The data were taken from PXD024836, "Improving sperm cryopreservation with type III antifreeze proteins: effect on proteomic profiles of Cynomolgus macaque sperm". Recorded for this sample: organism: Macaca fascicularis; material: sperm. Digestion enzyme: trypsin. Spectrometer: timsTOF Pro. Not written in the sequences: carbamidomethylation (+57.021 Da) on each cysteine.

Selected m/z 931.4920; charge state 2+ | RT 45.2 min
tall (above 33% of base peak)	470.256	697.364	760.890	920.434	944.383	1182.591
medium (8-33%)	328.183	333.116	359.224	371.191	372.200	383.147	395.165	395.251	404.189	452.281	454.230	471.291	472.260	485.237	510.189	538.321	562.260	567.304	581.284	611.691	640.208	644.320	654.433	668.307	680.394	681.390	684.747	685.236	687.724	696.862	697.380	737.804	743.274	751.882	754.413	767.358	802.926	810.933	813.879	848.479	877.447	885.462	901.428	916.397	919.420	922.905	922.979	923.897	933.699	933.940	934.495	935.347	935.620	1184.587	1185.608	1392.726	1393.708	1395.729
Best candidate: IEVQPLPAEGALEEAPAK, 0.90
Modified residues: none; Chemical formula: C83H136N20O28; Theoretical neutral mass: 1860.9833 Da; Explained intensity: 30%; Cleavages seen: 7 of 17; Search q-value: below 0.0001; Measured neutral mass: 1860.969 Da; Specificity: one end was not made by the enzyme; Order taken from the database: I1-V3, P7-A8, G10-L12, E13-K18
Assigned peaks: 644.320 -> y6 | 885.462 -> y9 | 1182.591 -> y12 | 1392.726 -> y14 | 696.862 -> y14++ | 760.890 -> y15++ | 470.256 -> b4 | 567.304 -> b5 | 680.394 -> b6 | 848.479 -> b8 | 751.882 -> y15-H2O++ | 922.979 -> precursor-NH3++ | 371.191 -> internal EGAL